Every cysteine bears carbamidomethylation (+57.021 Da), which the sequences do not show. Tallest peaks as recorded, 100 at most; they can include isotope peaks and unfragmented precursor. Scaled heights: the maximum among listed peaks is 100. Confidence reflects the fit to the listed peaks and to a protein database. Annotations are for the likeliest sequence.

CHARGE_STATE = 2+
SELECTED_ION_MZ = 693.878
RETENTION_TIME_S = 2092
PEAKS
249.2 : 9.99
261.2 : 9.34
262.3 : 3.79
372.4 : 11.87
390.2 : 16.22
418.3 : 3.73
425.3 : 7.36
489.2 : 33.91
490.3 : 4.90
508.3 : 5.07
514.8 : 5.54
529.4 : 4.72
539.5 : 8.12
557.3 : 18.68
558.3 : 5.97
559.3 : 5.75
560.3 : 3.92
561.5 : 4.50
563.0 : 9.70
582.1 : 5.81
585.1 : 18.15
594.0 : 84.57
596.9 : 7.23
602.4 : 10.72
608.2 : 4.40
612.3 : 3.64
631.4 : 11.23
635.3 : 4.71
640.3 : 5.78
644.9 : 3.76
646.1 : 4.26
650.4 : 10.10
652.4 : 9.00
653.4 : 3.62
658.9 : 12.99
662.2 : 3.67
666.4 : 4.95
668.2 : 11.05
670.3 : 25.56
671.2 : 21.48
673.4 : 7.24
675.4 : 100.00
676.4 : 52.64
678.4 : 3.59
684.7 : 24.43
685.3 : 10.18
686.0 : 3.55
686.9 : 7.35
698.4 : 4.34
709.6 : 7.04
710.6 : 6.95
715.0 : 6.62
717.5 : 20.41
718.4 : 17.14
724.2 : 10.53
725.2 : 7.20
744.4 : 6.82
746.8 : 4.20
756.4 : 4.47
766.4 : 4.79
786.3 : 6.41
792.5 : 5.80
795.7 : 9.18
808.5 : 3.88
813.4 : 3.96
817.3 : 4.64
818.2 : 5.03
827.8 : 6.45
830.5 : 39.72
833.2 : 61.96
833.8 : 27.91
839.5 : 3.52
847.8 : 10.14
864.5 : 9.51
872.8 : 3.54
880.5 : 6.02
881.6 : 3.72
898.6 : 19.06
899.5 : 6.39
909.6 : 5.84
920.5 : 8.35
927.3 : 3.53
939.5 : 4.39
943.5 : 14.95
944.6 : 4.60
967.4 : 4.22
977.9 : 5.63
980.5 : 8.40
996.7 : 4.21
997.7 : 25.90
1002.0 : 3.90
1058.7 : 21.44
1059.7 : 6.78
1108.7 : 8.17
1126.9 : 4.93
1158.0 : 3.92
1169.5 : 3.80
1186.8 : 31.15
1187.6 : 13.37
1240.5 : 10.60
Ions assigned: 261.2 y2 +NK, 390.2 y3 +E, 489.2 y4 +V, 602.4 y5 +I, 717.5 y6 +N[Deamidated], 830.5 y7 +L, 943.5 y8 +I, 1058.7 y9 +D, 1186.8 y10 +Q, 594.0 y10^2, 557.3 b5, 670.3 b6 +L, 898.6 b8 +N[Deamidated]I, 997.7 b9 +V, 539.5 b5-H2O, 652.4 b6-H2O, 880.5 b8-H2O, 980.5 b9-NH3, 1108.7 b10-H2O, 529.4 a5, 490.3 y4+i, 558.3 b5+i, 899.5 b8+i, 944.6 y8+i, 1059.7 y9+i
Proposed sequence: TVQDILN[Deamidated]IVENK, secure
Chemical formula: C60H103N15O22; Calculated mass: 1385.7402 Da; Matched intensity: 38%; Bond coverage: 9 of 11; Stretches of unproven order: T1-V2, N11-K12

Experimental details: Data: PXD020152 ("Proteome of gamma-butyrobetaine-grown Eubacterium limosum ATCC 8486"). Species: Eubacterium limosum. Conditions of this sample: strain: ATCC 8486; genome: CP019962.1; material: cells; treatment: gamma-butyrobetaine as growth substrate; dose: 50 mM; medium: defined anaerobic low salt medium. Digestion: trypsin. The mass spectrometer used for acquisition was Orbitrap Fusion. The fragment scans are low resolution (about ±0.5 m/z).